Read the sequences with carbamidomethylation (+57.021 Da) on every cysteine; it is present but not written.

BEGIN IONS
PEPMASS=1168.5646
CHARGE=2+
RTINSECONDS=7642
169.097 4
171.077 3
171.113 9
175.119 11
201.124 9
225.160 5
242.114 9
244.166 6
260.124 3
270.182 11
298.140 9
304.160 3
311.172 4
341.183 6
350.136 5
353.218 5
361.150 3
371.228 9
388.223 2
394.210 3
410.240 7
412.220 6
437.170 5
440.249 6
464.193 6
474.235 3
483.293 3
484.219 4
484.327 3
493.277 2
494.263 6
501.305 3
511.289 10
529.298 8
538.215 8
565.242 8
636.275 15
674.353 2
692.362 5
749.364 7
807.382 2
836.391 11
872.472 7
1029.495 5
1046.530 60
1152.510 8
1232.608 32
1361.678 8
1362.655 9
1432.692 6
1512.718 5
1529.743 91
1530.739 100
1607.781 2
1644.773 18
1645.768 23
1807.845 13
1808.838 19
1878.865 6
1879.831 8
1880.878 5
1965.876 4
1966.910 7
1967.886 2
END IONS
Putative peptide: GLVTSAYDPAEWPLSLATCER
Conf.: 0.99
Other possibilities: none in contention
Formula: C103H158N26O34S
Theoretical neutral mass: 2335.1154 Da
Backbone bonds with an ion: 17 of 20
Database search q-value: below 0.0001
Protein: Glycerophosphoryl diester phosphodiesterase, putative (SPO3731, Q5LM33)
Protein positions: 167-187
Protein's organism: Ruegeria pomeroyi
Measured neutral mass: 2335.115 Da
Assigned peaks: y(1)+ = 175.12 | y(2)+ = 304.16 | y(3)+ = 464.19 | y(4)+ = 565.24 | y(5)+ = 636.28 | y(6)+ = 749.36 | y(7)+ = 836.39 | y(9)+ = 1046.53 | y(10)+ = 1232.61 | y(12)+ = 1432.69 | y(13)+ = 1529.74 | y(14)+ = 1644.77 | y(15)+ = 1807.85 | y(16)+ = 1878.87 | y(17)+ = 1965.88 | b(2)+ = 171.11 | b(3)+ = 270.18 | b(4)+ = 371.23 | b(6)+ = 529.30 | b(7)+ = 692.36 | b(8)+ = 807.38 | y(9)-NH3+ = 1029.50 | y(13)-NH3+ = 1512.72 | b(4)-H2O+ = 353.22 | b(5)-H2O+ = 440.25 | b(6)-H2O+ = 511.29 | b(7)-H2O+ = 674.35 | a(6)+ = 501.31 | internal PA = 169.10 | internal VT = 201.12 | internal TSA-H2O = 242.11 | internal TSA = 260.12 | internal PAE = 298.14 | internal AYD = 350.14 | internal SAYD = 437.17 | internal PAEW = 484.22 | y(13)+ iso1 = 1530.74 | y(14)+ iso1 = 1645.77 | y(15)+ iso1 = 1808.84

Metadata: The study covers Alteromonas macleodii and Ruegeria pomeroyi DSS-3. The sample: strain: DSS-3; material: cells; medium: acetate. Enzyme used for proteolysis: trypsin. Instrument for these spectra: Orbitrap Fusion.